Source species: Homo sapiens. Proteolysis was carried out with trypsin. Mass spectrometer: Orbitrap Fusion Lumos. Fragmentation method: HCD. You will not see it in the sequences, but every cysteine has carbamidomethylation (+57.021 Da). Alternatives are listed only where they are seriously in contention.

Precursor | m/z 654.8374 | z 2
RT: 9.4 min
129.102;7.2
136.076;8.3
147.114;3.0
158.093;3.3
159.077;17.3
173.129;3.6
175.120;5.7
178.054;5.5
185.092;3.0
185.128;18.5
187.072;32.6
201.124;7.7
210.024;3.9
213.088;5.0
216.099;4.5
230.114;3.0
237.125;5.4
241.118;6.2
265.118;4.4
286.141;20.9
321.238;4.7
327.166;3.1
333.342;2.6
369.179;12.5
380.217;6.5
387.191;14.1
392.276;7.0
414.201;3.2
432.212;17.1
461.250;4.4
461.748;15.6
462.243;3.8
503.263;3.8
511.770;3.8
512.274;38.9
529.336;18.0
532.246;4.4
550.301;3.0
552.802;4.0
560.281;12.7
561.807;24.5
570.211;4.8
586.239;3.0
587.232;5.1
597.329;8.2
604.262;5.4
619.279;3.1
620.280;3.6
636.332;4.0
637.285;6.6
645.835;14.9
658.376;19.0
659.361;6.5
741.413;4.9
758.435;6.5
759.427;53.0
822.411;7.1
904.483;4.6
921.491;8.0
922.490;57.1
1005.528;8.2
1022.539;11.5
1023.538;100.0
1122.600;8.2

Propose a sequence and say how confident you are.
DAVTYTEHAK[Label:13C(6)15N(2)]R[Label:13C(6)15N(4)]
Estimated confidence: 99%

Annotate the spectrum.
185.128 -> y1 +R[Label:13C(6)15N(4)] | 321.238 -> y2 +K[Label:13C(6)15N(2)] | 392.276 -> y3 +A | 529.336 -> y4 +H | 658.376 -> y5 +E | 759.427 -> y6 +T | 380.217 -> y6++ | 922.490 -> y7 +Y | 461.748 -> y7++ | 1023.538 -> y8 +T | 512.274 -> y8++ | 1122.600 -> y9 +V | 561.807 -> y9++ | 597.329 -> y10++ +A | 187.072 -> b2 +DA | 286.141 -> b3 +V | 387.191 -> b4 +T | 741.413 -> y6-H2O | 904.483 -> y7-H2O | 1005.528 -> y8-H2O | 503.263 -> y8-H2O++ | 552.802 -> y9-H2O++ | 369.179 -> b4-H2O | 532.246 -> b5-H2O | 159.077 -> a2 | 645.835 -> precursor-H2O++ | 173.129 -> internal VT-CO | 201.124 -> internal VT | 237.125 -> internal TY-CO | 265.118 -> internal TY | 136.076 -> Y immonium